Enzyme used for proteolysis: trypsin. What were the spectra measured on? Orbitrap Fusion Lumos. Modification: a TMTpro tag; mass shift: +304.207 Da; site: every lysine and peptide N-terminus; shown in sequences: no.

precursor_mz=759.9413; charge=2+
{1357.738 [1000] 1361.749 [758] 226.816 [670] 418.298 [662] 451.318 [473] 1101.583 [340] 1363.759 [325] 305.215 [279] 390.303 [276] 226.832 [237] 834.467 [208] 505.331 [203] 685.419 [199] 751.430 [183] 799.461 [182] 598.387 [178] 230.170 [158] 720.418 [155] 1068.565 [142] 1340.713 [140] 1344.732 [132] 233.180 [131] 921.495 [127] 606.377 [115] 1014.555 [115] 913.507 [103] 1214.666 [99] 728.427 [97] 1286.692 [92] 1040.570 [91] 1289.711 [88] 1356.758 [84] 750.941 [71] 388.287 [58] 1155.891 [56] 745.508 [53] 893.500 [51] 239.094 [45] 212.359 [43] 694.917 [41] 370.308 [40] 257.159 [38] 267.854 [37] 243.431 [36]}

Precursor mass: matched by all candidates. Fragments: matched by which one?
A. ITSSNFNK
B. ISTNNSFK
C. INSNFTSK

Select B (ISTNNSFK).

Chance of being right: 99%
Ion assignments: 418.298 b1 | 451.318 y1 | 1101.583 y7 | 305.215 whole tag | 390.303 a1 | 834.467 b5 | 505.331 b2 | 685.419 y3 | 751.430 precursor-NH3^2+ | 799.461 y4 | 598.387 y2 | 720.418 b4 | 1068.565 b7 | 921.495 b6 | 606.377 b3 | 1014.555 y6 | 913.507 y5 | 1040.570 a7 | 750.941 precursor-H2O^2+ | 893.500 a6